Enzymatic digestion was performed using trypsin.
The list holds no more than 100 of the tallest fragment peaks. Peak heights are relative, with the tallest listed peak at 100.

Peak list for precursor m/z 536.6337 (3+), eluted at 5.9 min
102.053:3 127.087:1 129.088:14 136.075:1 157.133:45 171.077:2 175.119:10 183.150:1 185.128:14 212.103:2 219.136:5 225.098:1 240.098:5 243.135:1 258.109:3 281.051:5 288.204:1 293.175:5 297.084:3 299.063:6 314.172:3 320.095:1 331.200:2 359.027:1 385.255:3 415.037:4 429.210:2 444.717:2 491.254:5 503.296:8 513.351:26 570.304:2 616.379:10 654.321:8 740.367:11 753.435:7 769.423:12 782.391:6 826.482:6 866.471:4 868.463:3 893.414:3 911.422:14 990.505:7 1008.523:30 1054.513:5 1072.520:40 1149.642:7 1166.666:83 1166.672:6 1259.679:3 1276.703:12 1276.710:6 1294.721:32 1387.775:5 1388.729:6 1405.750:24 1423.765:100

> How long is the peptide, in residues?
Residue count: 14.

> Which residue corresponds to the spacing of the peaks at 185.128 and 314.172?
For a gap of 129.044, the match is glutamate (E), with residue mass 129.043.

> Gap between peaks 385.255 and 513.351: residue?
Measured gap 128.096 versus residue mass 128.095: a match to lysine (K).

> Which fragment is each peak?
175.119 y1 +R, 288.204 y2 +L, 385.255 y3 +P, 513.351 y4 +K, 826.482 y7 +PTD, 1166.666 y10 +PSR, 1294.721 y11 +Q, 1423.765 y12 +E, 185.128 b2 +AI, 314.172 b3 +E, 1149.642 y10-17, 1276.710 y11-18, 1405.750 y12-18, 157.133 a2, 240.098 int(EQ-18), 243.135 int(IE), 258.109 int(EQ), 654.321 int(PSRPTD)

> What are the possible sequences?
* AIEQPSRPTDKPLR - very strong

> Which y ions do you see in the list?
y1, y2, y3, y4, y7, y10, y11 and y12.

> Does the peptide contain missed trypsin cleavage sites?
No, none.

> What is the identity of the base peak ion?
m/z 1423.765 = y12; the last 12 residues (EQPSRPTDKPLR), charge 1+.